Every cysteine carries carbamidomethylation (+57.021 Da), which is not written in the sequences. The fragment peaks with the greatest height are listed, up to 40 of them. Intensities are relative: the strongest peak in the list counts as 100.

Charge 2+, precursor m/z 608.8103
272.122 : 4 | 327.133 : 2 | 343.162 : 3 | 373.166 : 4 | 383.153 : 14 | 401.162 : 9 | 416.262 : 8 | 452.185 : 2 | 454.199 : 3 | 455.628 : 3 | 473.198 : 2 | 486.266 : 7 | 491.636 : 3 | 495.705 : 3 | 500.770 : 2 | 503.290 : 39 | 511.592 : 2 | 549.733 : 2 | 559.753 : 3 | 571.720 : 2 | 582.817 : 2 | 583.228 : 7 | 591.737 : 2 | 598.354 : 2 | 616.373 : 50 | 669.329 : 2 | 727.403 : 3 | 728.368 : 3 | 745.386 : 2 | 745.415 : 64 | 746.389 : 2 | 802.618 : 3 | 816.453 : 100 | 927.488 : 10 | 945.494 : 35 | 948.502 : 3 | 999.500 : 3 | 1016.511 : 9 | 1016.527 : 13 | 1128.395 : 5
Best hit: EAAEAELSQLR
Estimated confidence: 0.99
Elemental formula: C50H85N15O20; Theoretical neutral mass: 1215.6095 Da; Error: -2.9 ppm; Explained intensity: 85%; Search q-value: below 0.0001; Source protein: Golgin A3 (GOLGA3, A0AAA9SFD3); Position in protein: 1007-1017; Neutral mass: 1215.606 Da
Assignments:
272.122 : 4 [b3] | 327.133 : 2 [?] | 343.162 : 3 [internal AAEA] | 373.166 : 4 [a4] | 383.153 : 14 [b4-H2O] | 401.162 : 9 [b4] | 416.262 : 8 [y3] | 452.185 : 2 [?] | 454.199 : 3 [?] | 455.628 : 3 [?] | 473.198 : 2 [?] | 486.266 : 7 [y4-NH3] | 491.636 : 3 [?] | 495.705 : 3 [?] | 500.770 : 2 [?] | 503.290 : 39 [y4] | 511.592 : 2 [?] | 549.733 : 2 [?] | 559.753 : 3 [?] | 571.720 : 2 [?] | 582.817 : 2 [?] | 583.228 : 7 [b6-H2O] | 591.737 : 2 [?] | 598.354 : 2 [?] | 616.373 : 50 [y5] | 669.329 : 2 [?] | 727.403 : 3 [y6-H2O] | 728.368 : 3 [?] | 745.386 : 2 [?] | 745.415 : 64 [y6] | 746.389 : 2 [?] | 802.618 : 3 [?] | 816.453 : 100 [y7] | 927.488 : 10 [y8-H2O] | 945.494 : 35 [y8] | 948.502 : 3 [?] | 999.500 : 3 [y9-NH3] | 1016.511 : 9 [?] | 1016.527 : 13 [y9] | 1128.395 : 5 [?]

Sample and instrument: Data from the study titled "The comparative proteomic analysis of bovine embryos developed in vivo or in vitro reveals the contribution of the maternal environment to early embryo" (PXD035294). Species sampled: Bos taurus. The sample: material: pool of 4 embryos; time: 8-12 cell stage. Proteins were digested with trypsin. Mass spectrometer: timsTOF.